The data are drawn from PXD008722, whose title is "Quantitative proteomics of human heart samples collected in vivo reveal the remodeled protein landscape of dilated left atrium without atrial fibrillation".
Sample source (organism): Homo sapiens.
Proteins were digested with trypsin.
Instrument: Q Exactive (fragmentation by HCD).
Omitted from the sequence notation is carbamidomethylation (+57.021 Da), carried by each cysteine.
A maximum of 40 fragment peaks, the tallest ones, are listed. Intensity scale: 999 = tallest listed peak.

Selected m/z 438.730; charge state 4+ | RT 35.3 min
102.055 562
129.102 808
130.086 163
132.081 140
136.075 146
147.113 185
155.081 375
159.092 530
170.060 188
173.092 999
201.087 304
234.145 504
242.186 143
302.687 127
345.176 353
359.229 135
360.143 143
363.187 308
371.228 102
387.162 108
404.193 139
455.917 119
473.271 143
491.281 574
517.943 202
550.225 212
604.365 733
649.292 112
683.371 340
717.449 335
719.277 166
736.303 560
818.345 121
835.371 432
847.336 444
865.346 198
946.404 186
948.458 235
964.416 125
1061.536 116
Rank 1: AEWYRDDVLLKESK
ID confidence: near certain
Modifications: none
Formula: C79H122N20O25
Backbone bonds with an ion: 9 of 13
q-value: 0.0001
Protein: Myomesin-2 (MYOM2, P54296)
Location: 314-327
Annotation: y1 at 147.11; y2 at 234.15; y3 at 363.19; y4 at 491.28; y5 at 604.37; y5 2+ at 302.69; y6 at 717.45; y6 2+ at 359.23; y11 2+ at 683.37; y11 3+ at 455.92; y12 3+ at 517.94; b2 at 201.09; b3 at 387.16; b4 at 550.23; y1-H2O at 129.10; y1-NH3 at 130.09; y3-H2O at 345.18; y4-H2O at 473.27; a2 at 173.09; internal LK at 242.19; internal LKE at 371.23; immonium E at 102.06; immonium Y at 136.08; immonium W at 159.09